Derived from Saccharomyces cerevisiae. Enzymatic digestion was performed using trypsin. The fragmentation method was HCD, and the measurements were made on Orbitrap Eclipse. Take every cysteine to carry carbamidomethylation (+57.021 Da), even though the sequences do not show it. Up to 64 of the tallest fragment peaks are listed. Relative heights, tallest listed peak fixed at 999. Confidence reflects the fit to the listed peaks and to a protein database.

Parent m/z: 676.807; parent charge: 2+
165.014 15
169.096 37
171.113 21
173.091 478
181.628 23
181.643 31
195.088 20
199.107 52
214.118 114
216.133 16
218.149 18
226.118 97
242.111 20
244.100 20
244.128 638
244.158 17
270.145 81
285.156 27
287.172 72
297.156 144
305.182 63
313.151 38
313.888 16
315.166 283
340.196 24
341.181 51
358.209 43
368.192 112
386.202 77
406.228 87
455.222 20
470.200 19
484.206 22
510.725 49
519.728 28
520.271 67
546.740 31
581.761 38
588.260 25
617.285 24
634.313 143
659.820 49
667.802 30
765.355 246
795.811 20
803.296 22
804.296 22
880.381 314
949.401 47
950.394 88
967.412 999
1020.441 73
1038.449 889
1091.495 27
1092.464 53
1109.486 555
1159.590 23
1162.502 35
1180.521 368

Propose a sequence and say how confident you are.
TAAAASDMNNTSAK 99%

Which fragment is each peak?
- y2 +AK, 218.149
- y3 +S, 305.182
- y4 +T, 406.228
- y5 +N, 520.271
- y6 +N, 634.313
- y7 +M, 765.355
- y8 +D, 880.381
- y9 +S, 967.412
- y9++, 484.206
- y10 +A, 1038.449
- y10++, 519.728
- y11 +A, 1109.486
- y12 +A, 1180.521
- b2 +TA, 173.091
- b3 +A, 244.128
- b4 +A, 315.166
- b5 +A, 386.202
- b7 +SD, 588.260
- y3-H2O, 287.172
- y6-NH3, 617.285
- y9-H2O, 949.401
- y9-NH3, 950.394
- y10-H2O, 1020.441
- y10-H2O++, 510.725
- y11-NH3, 1092.464
- y12-H2O, 1162.502
- y12-H2O++, 581.761
- b3-H2O, 226.118
- b4-H2O, 297.156
- b5-H2O, 368.192
- b6-H2O, 455.222
- a3, 216.133
- a5, 358.209
- parent-H2O++, 667.802
- internal-AAA, 214.118
- internal-AAAA, 285.156

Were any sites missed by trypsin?
Zero missed sites.